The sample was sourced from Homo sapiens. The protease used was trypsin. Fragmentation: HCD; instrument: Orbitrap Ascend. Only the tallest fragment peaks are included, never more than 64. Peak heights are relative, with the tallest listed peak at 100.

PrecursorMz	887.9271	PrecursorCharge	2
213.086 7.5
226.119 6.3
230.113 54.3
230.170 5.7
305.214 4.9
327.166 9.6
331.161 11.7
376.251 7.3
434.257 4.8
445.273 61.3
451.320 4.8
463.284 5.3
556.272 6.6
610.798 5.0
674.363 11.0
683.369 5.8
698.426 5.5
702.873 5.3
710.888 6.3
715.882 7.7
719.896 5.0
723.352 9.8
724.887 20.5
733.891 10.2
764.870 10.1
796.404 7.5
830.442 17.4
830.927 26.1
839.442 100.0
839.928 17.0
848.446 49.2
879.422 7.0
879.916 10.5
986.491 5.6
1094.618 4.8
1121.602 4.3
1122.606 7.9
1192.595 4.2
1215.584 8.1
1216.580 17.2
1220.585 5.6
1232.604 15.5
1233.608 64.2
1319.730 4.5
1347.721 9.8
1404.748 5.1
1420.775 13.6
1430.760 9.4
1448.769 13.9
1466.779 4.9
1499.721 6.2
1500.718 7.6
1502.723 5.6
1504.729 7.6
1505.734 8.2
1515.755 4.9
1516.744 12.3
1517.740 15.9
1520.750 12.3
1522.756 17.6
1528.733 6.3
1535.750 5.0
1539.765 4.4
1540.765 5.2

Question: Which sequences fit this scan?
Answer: [TMTpro]-AS[Phospho]PRPYYPQTPN
Posterior probability: 99%
Competing matches: none

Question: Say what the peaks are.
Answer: y2-NH3 = 213.086 | y2 = 230.113 | intact tag = 305.214 | PQT internal = 327.166 | y3 = 331.161 | b1 = 376.251 | b2-H3PO4 = 445.273 | y5 = 556.272 | b4-H3PO4 = 698.426 | b4 = 796.404 | prec-NH3++ = 879.422 | prec-NH3++ isotope = 879.916 | b7-H3PO4 = 1121.602 | y10-NH3 = 1215.584 | y10 = 1232.604

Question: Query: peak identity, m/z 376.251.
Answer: m/z 376.251 corresponds to b1, i.e. the first residue (A), charge 1+.

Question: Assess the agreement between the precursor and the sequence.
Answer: theoretical_mz=887.9279; error=-0.9 ppm.

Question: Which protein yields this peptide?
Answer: Nuclear receptor coactivator 6 (NCOA6, Q14686), residues 1215 to 1226.